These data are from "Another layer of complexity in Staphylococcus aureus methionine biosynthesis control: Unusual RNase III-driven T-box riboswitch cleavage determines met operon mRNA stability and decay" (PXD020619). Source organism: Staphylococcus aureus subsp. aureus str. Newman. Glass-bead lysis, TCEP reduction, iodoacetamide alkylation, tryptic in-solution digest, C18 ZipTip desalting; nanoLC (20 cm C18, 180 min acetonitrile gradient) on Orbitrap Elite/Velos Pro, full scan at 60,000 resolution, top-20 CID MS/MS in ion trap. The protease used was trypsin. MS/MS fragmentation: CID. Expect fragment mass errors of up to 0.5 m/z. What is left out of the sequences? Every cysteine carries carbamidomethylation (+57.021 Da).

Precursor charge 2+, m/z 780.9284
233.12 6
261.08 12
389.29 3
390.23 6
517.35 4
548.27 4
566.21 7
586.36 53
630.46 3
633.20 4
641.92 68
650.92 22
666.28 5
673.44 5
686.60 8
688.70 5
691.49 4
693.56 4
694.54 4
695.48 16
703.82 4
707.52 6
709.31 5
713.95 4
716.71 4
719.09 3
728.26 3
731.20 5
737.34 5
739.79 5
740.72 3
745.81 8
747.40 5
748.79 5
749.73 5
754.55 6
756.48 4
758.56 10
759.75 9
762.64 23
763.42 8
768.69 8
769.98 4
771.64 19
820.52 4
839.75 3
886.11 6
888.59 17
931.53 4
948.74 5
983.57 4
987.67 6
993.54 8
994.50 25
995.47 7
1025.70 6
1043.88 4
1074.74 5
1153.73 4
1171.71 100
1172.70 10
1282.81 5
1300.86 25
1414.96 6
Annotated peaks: 389.29: y3 +LEK; 517.35: y4 +K; 630.46: y5 +I; 888.59: y7 +EE; 987.67: y8 +V; 1074.74: y9 +S; 1171.71: y10 +P; 586.36: y10^2; 1300.86: y11 +E; 650.92: y11^2; 707.52: y12^2 +I; 261.08: b2 +FI; 390.23: b3 +E; 673.44: b6 +PSV; 931.53: b8 +EE; 1172.70: b10 +IK; 1414.96: b12 +LE; 1153.73: y10-H2O; 1282.81: y11-H2O; 641.92: y11-H2O^2
Proposed sequence: FIEPSVEEIKLEK
Probability correct: 99%
Modifications: none | Explained intensity: 55% | Bond coverage: 10 of 12 | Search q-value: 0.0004 | Precursor neutral mass: 1559.842 Da | Order not shown by the fragments: L11-E12